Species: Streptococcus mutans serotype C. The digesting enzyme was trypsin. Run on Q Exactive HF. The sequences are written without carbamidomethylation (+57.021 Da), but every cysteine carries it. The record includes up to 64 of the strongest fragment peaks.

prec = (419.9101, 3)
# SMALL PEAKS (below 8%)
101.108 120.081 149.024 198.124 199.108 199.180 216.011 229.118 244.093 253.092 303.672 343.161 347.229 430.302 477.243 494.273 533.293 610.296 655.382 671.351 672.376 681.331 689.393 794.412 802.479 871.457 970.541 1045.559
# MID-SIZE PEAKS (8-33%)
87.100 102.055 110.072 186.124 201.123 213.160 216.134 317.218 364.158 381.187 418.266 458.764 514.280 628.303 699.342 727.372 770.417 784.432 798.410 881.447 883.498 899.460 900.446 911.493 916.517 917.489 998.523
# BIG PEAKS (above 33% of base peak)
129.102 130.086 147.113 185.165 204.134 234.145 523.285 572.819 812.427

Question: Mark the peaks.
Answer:
y1 +K 147.113
y2 +S 234.145
y3 +L 347.229
y4 +A 418.266
y5 +D 533.293
y6 +R 689.393
y7 +I 802.479
y8 +N 916.517
y8^2+ 458.764
y9 +E 1045.559
y9^2+ 523.285
y10^2+ +V 572.819
b2 +LV 213.160
b8 911.493
y1-H2O 129.102
y1-NH3 130.086
y2-H2O 216.134
y4-NH3^2+ 201.123
y9-H2O^2+ 514.280
a2 185.165
a8 883.498
int(VE) 229.118
int(EN) 244.093
int(VEN) 343.161
immonium K 101.108
immonium E 102.055

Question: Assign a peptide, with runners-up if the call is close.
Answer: LVENIRDALSK (near certain, 99%)
Likely interfering peptide: KDHLLGLKENVIIGK [z=4] - y2 204.134, y3 317.218, b3 381.187, y4 430.302, b4 494.273